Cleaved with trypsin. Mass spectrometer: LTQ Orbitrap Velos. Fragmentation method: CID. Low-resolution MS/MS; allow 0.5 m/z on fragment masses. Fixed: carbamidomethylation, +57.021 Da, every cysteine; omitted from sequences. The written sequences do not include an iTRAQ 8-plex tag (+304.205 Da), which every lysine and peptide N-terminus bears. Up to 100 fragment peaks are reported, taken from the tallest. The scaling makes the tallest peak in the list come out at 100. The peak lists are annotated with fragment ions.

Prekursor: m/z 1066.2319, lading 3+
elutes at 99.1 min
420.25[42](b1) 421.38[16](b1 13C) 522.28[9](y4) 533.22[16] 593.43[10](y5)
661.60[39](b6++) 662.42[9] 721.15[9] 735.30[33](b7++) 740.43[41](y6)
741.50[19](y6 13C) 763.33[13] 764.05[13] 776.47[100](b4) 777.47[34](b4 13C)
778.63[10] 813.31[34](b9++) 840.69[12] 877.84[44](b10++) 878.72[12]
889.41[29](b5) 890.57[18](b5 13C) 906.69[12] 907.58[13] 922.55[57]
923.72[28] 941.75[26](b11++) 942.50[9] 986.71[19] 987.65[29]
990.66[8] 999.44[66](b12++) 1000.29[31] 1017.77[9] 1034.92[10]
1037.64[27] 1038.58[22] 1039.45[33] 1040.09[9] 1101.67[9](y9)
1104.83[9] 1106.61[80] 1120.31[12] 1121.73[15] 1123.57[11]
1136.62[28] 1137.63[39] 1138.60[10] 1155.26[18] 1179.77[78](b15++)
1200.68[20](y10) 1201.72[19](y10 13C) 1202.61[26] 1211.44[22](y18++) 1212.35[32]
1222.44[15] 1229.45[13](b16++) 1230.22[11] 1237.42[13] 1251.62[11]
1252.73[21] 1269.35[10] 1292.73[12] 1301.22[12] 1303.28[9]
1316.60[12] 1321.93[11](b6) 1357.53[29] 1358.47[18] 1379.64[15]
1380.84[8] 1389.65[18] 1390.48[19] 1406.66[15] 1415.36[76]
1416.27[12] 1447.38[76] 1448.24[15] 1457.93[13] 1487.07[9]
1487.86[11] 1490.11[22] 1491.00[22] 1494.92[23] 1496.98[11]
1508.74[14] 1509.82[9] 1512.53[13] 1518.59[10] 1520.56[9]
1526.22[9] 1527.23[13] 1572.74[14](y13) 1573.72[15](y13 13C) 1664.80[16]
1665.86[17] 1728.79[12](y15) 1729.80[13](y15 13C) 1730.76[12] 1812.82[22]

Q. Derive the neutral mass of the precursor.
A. The value is 3195.674 Da, the product of (m/z − 1.00728) and 3.

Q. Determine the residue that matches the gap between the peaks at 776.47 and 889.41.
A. Between the peaks lies a gap of 112.94, matching leucine or isoleucine (L/I), for which the residue mass is 113.08.

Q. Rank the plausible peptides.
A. DIQDLKFGVEQDVDM(+15.99)VFASFIR (firm, 99%)

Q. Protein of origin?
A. Pyruvate kinase PKM (Pkm, P11980, Rattus norvegicus), residues 225 to 246 (shared; other genes: 4).

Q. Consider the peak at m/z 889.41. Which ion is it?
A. The peak at m/z 889.41 is the ion b5, which here means the first 5 residues (DIQDL), charge 1+.